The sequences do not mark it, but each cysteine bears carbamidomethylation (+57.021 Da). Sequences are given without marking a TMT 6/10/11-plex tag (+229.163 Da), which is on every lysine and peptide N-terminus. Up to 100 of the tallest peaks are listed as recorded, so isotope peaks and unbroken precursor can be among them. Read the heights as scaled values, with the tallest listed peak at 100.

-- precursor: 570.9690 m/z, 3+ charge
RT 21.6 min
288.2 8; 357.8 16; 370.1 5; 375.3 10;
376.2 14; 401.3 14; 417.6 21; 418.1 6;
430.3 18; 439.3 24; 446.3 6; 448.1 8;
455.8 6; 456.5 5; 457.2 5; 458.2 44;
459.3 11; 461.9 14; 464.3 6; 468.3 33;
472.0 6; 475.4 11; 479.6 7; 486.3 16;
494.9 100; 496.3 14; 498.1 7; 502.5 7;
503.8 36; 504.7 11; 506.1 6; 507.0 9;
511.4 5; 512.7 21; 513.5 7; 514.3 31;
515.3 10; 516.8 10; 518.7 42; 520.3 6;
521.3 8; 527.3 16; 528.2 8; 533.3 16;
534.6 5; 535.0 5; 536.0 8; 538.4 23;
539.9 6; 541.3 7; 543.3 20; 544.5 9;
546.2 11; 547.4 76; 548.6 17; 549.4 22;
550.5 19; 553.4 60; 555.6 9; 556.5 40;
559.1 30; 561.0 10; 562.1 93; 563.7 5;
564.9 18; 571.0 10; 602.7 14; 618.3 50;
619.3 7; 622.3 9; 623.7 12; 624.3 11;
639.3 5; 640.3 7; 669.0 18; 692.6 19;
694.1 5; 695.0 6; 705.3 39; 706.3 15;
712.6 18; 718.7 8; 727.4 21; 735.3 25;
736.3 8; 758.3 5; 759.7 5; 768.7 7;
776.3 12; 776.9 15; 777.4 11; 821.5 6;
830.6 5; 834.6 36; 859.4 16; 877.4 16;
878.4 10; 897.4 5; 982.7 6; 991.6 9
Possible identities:
1. GGYDLVTASGDASLR - almost certain
Monoisotopic mass: 1709.8787 Da
Intensity explained: 34%
Cleavages seen: 10 of 14
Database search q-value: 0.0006
Protein match: Bifunctional polyhydroxybutyrate synthase / ABC transporter periplasmic binding protein (ydcS, P76108)
Position in protein: 86-100
Taxon: Escherichia coli
What each peak is:
m/z 494.9: b8-H2O 2+
m/z 547.4: b9 2+
m/z 618.3: y6
m/z 705.3: y7
m/z 503.8: b8 2+
m/z 834.6: b6
m/z 468.3: b7 2+
m/z 735.3: b5
m/z 439.3: y9 2+
m/z 669.0: b12 2+
m/z 712.6: b13 2+ or y14 2+
m/z 877.4: y9
m/z 706.3: y7 isotope
m/z 602.7: y12 2+
m/z 776.3: y8
m/z 878.4: y9 isotope
m/z 375.3: y3
m/z 622.3: b4
m/z 288.2: y2
m/z 736.3: b5 isotope
m/z 619.3: y6 isotope
m/z 446.3: y4

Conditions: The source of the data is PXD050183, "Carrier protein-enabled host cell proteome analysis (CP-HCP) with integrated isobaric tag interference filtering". The sample under study is from Escherichia coli. Sample details: strain: DH5-alpha; material: cell lysate digest; medium: LB broth. Peptides were generated by digestion with trypsin. Note that the data were acquired on Orbitrap Fusion with CID fragmentation. Fragment masses are of low resolution, good to about 0.5 m/z.